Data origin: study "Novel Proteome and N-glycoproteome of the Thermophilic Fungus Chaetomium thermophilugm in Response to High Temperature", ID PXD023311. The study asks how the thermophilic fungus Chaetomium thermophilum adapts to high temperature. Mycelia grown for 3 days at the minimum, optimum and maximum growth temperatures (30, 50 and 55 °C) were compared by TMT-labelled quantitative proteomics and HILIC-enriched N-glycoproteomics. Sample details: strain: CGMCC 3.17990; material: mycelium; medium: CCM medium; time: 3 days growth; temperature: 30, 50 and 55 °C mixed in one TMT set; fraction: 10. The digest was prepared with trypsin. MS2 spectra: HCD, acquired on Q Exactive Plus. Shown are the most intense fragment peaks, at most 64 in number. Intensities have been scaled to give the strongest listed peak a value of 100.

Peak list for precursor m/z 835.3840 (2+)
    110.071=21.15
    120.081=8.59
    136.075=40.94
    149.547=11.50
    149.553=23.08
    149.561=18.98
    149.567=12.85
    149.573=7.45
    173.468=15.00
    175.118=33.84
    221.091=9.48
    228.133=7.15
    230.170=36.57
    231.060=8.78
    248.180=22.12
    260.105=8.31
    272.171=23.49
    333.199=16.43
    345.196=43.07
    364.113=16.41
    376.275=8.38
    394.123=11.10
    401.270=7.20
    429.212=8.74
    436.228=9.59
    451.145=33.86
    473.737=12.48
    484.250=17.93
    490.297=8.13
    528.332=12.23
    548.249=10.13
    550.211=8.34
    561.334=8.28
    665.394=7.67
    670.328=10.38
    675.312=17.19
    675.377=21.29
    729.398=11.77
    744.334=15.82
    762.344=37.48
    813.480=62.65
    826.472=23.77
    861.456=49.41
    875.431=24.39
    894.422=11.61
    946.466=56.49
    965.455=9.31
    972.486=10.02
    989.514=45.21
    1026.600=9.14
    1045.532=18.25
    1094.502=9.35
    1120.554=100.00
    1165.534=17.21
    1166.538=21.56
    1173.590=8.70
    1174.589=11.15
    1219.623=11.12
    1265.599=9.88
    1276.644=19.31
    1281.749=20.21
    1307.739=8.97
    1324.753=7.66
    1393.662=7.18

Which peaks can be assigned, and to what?
1120.554 (y9), 861.456 (y7), 989.514 (y8), 136.075 (imm Y), 451.145 (b4), 175.118 (y1), 675.377 (y6), 1276.644 (y11), 1219.623 (y10), 394.123 (b3), 972.486 (y8-NH3), 231.060 (b2), 550.211 (b5), 561.334 (y5), 490.297 (y4)

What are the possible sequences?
{"DDYGVMQWNATTLR": 0.99}

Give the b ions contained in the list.
b2, b3, b4 and b5.